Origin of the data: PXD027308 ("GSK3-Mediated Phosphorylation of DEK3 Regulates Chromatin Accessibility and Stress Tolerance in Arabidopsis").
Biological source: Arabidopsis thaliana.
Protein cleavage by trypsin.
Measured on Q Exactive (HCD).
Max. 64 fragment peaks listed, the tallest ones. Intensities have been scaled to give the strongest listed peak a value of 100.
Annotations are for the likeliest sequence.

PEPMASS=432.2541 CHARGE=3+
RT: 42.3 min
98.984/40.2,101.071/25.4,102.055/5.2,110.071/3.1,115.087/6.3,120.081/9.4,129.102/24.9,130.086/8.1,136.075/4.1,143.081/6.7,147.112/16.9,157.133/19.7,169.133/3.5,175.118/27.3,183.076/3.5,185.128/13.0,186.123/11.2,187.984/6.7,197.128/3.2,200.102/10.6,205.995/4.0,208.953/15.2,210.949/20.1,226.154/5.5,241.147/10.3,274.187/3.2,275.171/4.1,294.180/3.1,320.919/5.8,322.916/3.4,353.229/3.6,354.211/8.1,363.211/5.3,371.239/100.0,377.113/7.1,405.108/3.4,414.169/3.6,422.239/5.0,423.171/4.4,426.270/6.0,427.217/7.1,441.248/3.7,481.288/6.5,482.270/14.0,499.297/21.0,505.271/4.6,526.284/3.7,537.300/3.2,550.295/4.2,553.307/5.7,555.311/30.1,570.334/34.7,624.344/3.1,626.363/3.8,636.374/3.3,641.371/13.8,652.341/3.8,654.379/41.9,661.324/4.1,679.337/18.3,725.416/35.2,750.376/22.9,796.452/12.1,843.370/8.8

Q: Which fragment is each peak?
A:
371.239  y3
654.379  b6
725.416  b7
570.334  y5
555.311  b5
175.118  y1
101.071  immonium Q
499.297  y4
482.270  y4-NH3
641.371  y6
796.452  b8
186.123  y3++
200.102  int. AQ
354.211  y3-NH3
427.217  int. PTVE
143.081  int. AA
481.288  y4-H2O
115.087  int. AA-CO
426.270  b4
553.307  y5-NH3
226.154  b2
363.211  b7++
102.055  immonium E
526.284  int. PTVEV
353.229  y3-H2O
169.133  int. PV-CO
636.374  b6-H2O
537.300  b5-H2O
197.128  int. PV
274.187  y2
624.344  y6-NH3

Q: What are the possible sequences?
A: KPTVEVAAQPVR (99%)

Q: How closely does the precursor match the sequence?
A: The calculated m/z equals 432.2541; accordingly, the error equals 0.0 ppm.

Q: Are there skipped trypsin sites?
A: No missed cleavages.